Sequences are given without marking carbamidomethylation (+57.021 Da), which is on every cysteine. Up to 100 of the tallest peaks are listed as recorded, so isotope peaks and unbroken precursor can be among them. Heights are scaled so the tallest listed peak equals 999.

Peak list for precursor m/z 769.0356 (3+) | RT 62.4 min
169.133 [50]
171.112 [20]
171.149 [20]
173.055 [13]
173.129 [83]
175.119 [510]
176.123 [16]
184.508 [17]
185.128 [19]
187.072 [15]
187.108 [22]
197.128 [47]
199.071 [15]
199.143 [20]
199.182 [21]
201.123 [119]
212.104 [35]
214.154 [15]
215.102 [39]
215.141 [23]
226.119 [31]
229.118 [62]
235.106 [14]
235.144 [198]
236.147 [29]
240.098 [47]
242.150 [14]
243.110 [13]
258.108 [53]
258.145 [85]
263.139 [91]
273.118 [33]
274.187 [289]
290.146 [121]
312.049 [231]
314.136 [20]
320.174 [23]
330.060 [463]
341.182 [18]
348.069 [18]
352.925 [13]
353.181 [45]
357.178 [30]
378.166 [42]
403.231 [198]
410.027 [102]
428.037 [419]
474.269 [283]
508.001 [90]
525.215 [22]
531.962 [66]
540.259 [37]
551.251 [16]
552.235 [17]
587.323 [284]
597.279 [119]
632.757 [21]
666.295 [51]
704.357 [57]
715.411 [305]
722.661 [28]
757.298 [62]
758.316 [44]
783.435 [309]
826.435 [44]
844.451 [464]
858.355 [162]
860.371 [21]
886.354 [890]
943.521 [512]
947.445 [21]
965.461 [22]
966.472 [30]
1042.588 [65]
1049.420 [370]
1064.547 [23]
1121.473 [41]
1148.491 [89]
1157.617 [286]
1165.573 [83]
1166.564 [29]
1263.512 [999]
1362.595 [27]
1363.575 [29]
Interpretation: RYYGGCEYVDVVEQLAIDR
Assignment confidence: 99%
PTMs: only the fixed ones
Chemical formula: C101H153N27O33S
Monoisotopic mass: 2304.0845 Da
Precursor error: +0.2 ppm
Intensity explained: 65%
Bond coverage: 14 of 18
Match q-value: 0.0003
Observed mass: 2304.085 Da
Fragment matches: 175.12 = y1 +R, 290.15 = y2 +D, 403.23 = y3 +I, 474.27 = y4 +A, 715.41 = y6 +QL, 844.45 = y7 +E, 943.52 = y8 +V, 1042.59 = y9 +V, 1157.62 = y10 +D, 320.17 = b2 +RY, 540.26 = b4 +YG, 597.28 = b5 +G, 886.35 = b7 +CE, 1049.42 = b8 +Y, 525.22 = b8 2+, 1148.49 = b9 +V, 1263.51 = b10 +D, 1362.60 = b11 +V, 273.12 = y2-NH3, 826.44 = y7-H2O, 858.36 = a7, 171.15 = int VV-CO, 185.13 = int LA, 187.11 = int VD-CO, 199.14 = int VV, 201.12 = int VE-CO, 214.15 = int QL-CO, 215.10 = int VD, 229.12 = int VE, 235.14 = int YV-CO, 240.10 = int EQ-H2O, 242.15 = int QL, 258.11 = int EQ, 263.14 = int YV, 357.18 = int VEQ, 378.17 = int YVD, 176.12 = y1 isotope, 236.15 = int YV-CO isotope

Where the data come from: Runs appear to be phosphoproteomic analyses (HAMMOC phosphopeptide enrichment) of Klebsiella pneumoniae and a magA-related sample. Digestion protease: trypsin.